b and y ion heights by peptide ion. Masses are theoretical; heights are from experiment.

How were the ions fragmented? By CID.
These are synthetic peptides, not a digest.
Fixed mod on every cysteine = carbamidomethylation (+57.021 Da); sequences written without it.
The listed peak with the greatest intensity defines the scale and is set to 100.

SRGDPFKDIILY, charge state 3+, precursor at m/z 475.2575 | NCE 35
182.081|17 y1
244.140|1 b2
257.124|1 b5^2
295.165|8 y2
301.162|1 b3
330.659|1 b6^2
382.731|1 y6^2
394.706|1 b7^2
408.249|1 y3
416.189|1 b4
452.220|1 b8^2
456.265|13 y7^2
504.792|1 y8^2
508.762|2 b9^2
521.333|1 y4
562.305|1 y9^2
565.304|22 b10^2
590.816|1 y10^2
621.846|100 b11^2
636.360|1 y5
660.310|1 b6
668.867|1 y11^2
764.455|1 y6
788.405|1 b7
903.432|1 b8
911.524|1 y7
1008.576|1 y8
1016.516|1 b9
1129.600|1 b10

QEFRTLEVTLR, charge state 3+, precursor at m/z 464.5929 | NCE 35
175.119|8 y1
195.129|2 y3^2
244.663|8 y4^2
258.108|5 b2
281.143|1 b4^2
288.203|12 y2
309.184|11 y5^2
331.666|1 b5^2
365.727|26 y6^2
388.208|11 b6^2
389.251|40 y3
405.177|1 b3
416.250|16 y7^2
452.730|53 b7^2
488.319|55 y4
494.301|11 y8^2
502.264|3 b8^2
552.788|2 b9^2
561.278|1 b4
567.835|37 y9^2
609.330|2 b10^2
617.362|100 y5
632.356|8 y10^2
662.326|1 b5
730.446|2 y6
775.410|1 b6
831.493|6 y7
904.452|1 b7
987.595|1 y8
1003.521|1 b8
1104.568|1 b9

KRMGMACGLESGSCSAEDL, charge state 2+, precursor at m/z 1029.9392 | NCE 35
285.203|1 b2
376.171|1 y3
416.244|1 b3
447.209|1 y4
473.265|2 b4
503.243|1 b9^2
534.241|1 y5
604.306|3 b5
611.280|1 b11^2
675.343|4 b6
683.307|1 b13^2
694.271|2 y6
763.323|3 b14^2
781.303|2 y7
806.839|6 b15^2
835.374|3 b7
838.325|2 y8
842.357|15 b16^2
892.395|4 b8
906.878|33 b17^2
925.357|5 y9
964.392|100 b18^2
965.892|13 y18^2
1005.479|11 b9
1054.399|2 y10
1134.522|24 b10
1167.483|1 y11
1221.554|5 b11
1224.505|2 y12
1278.575|3 b12
1365.607|4 b13
1384.536|2 y13
1455.573|1 y14
1525.638|1 b14
1586.613|1 y15
1612.670|1 b15
1643.635|1 y16
1683.707|1 b16
1774.675|2 y17
1812.750|1 b17
1930.776|1 y18

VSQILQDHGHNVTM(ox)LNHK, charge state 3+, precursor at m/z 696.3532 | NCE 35
256.153|1 y4^2
284.172|2 y2
315.166|8 b3
380.195|3 y6^2
398.215|4 y3
428.250|11 b4
461.243|2 b8^2
486.750|3 y8^2
511.299|4 y4
541.334|9 b5
555.280|8 y9^2
558.283|16 b10^2
583.790|12 y10^2
615.305|19 b11^2
652.320|47 y11^2
658.334|13 y5
664.839|51 b12^2
669.393|43 b6
709.833|4 y12^2
715.363|2 b13^2
759.382|21 y6
773.863|30 y13^2
784.420|5 b7
788.880|5 b14^2
830.405|100 y14^2
845.422|4 b15^2
858.450|20 y7
886.947|82 y15^2
902.444|9 b16^2
921.479|15 b8
950.976|23 y16^2
970.973|20 b17^2
972.493|20 y8
978.500|4 b9
1109.552|1 y9
1115.559|5 b10
1166.573|2 y10
1229.602|1 b11
1303.632|2 y11
1328.671|1 b12
1689.838|1 b15

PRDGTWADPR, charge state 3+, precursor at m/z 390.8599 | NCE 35
175.119|2 y1
185.098|1 b3^2
194.103|1 y3^2
229.622|1 y4^2
254.161|1 b2
264.132|1 b5^2
272.172|50 y2
322.661|4 y5^2
357.172|10 b6^2
369.188|6 b3
373.185|5 y6^2
387.199|1 y3
401.696|1 y7^2
426.210|1 b4
450.204|100 b8^2
458.236|8 y4
459.209|1 y8^2
527.257|4 b5
537.260|1 y9^2
644.315|1 y5
713.337|1 b6
784.374|1 b7
802.384|1 y7

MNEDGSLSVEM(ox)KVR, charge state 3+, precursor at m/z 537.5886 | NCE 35
175.119|1 y1
246.091|8 b2
274.187|1 y2
275.163|1 y4^2
339.684|1 y5^2
375.133|4 b3
389.218|1 y6^2
402.282|1 y3
432.734|5 y7^2
489.276|5 y8^2
490.160|3 b4
532.792|1 y9^2
547.182|1 b5
549.318|1 y4
561.303|29 y10^2
618.816|18 y11^2
634.214|1 b6
669.289|1 b12^2
678.360|1 y5
683.338|94 y12^2
718.823|1 b13^2
740.359|100 y13^2
747.298|1 b7
777.429|1 y6
834.330|1 b8
864.461|1 y7
933.398|1 b9
977.545|1 y8
1062.441|1 b10
1064.577|1 y9
1121.598|1 y10